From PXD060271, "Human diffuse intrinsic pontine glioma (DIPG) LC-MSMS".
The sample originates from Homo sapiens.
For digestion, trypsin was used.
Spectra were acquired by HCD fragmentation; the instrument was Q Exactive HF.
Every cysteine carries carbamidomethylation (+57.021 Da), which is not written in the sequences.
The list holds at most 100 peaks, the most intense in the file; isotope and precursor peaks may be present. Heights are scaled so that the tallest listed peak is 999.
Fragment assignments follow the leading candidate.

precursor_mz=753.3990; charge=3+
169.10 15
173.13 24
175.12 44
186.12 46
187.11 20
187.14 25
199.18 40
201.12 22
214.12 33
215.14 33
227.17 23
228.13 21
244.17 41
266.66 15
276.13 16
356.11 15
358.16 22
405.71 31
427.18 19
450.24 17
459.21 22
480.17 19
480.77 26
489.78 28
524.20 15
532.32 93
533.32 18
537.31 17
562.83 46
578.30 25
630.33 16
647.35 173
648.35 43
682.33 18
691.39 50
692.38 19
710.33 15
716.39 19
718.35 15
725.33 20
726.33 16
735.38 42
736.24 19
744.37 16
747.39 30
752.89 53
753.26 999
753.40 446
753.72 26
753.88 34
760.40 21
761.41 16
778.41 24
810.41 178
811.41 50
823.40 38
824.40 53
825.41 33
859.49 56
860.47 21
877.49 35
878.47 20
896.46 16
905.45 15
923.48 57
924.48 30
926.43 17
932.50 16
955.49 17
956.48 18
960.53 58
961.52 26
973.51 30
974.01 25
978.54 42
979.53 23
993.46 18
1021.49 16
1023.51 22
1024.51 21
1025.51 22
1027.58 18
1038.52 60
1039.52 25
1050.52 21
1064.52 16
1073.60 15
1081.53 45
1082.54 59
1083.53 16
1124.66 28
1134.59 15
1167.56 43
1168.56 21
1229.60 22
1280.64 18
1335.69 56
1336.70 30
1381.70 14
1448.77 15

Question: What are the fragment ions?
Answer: 169.10 -> int(SV-H2O), 173.13 -> int(LS-CO), 186.12 -> a2, 187.11 -> int(SV), 187.14 -> int(TL-CO), 201.12 -> int(LS), 214.12 -> b2, 215.14 -> int(TL), 266.66 -> y5^2, 358.16 -> int(LED), 405.71 -> y7^2, 450.24 -> b4, 459.21 -> int(TLED), 480.77 -> b9-H2O^2, 489.78 -> b9^2, 532.32 -> y5, 537.31 -> b10-H2O^2, 578.30 -> b5, 630.33 -> y6-NH3, 647.35 -> y6, 648.35 -> y6+i, 682.33 -> y12-H2O^2, 691.39 -> b6, 747.39 -> p-H2O^3, 753.40 -> p^3, 760.40 -> b7-H2O, 761.41 -> b7-H2O+i, 778.41 -> b7, 810.41 -> y7, 811.41 -> y7+i, 859.49 -> b8-H2O, 860.47 -> b8-NH3, 877.49 -> b8, 896.46 -> y16-NH3^2, 923.48 -> y8, 924.48 -> y8+i, 960.53 -> b9-H2O, 973.51 -> y17^2, 974.01 -> y17^2+i, 978.54 -> b9, 1021.49 -> y9-NH3, 1038.52 -> y9, 1039.52 -> y9+i, 1073.60 -> b10-H2O, 1167.56 -> y10, 1168.56 -> y10+i, 1280.64 -> y11, 1335.69 -> b12, 1336.70 -> b12+i, 1381.70 -> y12, 1448.77 -> b13

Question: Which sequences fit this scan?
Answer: NVVHQLSVTLEDLYN[Deamidated]GATRK [98%]